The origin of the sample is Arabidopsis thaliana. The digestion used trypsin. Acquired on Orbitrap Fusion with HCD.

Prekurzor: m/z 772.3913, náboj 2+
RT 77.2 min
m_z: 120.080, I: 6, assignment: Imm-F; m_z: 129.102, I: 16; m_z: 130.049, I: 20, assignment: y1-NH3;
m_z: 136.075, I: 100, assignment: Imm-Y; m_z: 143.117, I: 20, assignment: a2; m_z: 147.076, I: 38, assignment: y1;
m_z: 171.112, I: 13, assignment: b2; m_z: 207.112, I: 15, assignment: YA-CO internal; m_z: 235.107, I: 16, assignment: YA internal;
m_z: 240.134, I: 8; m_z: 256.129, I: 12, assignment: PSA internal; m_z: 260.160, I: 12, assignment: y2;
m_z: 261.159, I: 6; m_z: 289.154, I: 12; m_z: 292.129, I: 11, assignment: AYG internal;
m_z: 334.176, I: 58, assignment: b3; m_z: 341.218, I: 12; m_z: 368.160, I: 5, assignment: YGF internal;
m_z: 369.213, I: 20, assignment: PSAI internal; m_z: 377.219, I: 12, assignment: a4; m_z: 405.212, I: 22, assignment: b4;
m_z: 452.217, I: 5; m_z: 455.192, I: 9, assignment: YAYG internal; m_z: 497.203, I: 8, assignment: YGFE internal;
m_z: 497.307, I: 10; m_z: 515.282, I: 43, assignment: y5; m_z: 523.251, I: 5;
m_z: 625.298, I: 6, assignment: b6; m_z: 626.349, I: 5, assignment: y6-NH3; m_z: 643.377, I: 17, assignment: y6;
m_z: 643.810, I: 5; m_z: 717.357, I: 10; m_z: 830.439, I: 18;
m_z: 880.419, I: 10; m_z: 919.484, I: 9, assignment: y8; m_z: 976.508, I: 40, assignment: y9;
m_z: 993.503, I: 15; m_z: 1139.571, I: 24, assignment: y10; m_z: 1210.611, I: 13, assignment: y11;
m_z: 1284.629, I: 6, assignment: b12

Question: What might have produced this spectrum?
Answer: GIYAYGFEKPSAIQ, almost certain

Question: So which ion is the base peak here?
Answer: The peak at m/z 136.075 is assigned to Imm-Y, which represents the immonium ion of tyrosine.

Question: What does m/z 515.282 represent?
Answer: mz=515.282; ion=y5; description=the last 5 residues (PSAIQ), charge 1+

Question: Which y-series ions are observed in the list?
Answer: y1, y2, y5, y6, y8, y9, y10 and y11.